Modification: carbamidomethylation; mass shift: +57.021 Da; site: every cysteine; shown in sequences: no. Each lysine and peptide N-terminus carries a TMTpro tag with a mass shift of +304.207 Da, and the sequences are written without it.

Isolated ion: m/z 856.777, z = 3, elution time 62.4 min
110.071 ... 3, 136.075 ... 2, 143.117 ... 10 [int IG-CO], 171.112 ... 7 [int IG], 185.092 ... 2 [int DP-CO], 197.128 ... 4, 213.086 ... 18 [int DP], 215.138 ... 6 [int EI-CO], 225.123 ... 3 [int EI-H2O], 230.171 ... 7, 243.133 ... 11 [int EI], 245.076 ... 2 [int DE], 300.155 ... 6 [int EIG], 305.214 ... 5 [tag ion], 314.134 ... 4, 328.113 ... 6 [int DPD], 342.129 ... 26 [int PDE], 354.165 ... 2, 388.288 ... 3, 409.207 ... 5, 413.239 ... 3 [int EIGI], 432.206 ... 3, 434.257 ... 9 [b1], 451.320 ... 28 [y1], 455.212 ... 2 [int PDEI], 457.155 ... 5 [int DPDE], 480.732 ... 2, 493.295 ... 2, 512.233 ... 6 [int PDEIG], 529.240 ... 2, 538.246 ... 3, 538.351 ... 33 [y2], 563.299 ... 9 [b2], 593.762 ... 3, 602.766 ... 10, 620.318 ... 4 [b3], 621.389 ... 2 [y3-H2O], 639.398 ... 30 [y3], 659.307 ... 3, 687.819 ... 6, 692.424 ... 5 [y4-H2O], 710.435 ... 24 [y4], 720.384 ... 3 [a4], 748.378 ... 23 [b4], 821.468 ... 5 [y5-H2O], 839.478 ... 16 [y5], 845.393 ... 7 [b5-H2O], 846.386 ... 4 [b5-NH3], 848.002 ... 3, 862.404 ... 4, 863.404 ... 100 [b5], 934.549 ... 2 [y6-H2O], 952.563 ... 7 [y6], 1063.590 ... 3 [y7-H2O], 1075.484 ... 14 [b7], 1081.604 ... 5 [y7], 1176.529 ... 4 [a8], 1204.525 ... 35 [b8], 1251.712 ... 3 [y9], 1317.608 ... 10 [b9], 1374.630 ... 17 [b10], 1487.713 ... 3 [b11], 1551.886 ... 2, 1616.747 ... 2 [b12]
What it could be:
  EEGQDPDEIGIELEATSK, 99%
Molecular formula: C97[13C]14H180N22[15N]4O42
Bonds covered: 16 of 17
Observed mass: 2567.309 Da
Stretches of unproven order: P6-D7

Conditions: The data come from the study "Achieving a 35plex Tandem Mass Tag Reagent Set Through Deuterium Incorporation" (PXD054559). Sampled organism(s): Homo sapiens. Digestion was done with trypsin. Fragmentation = HCD.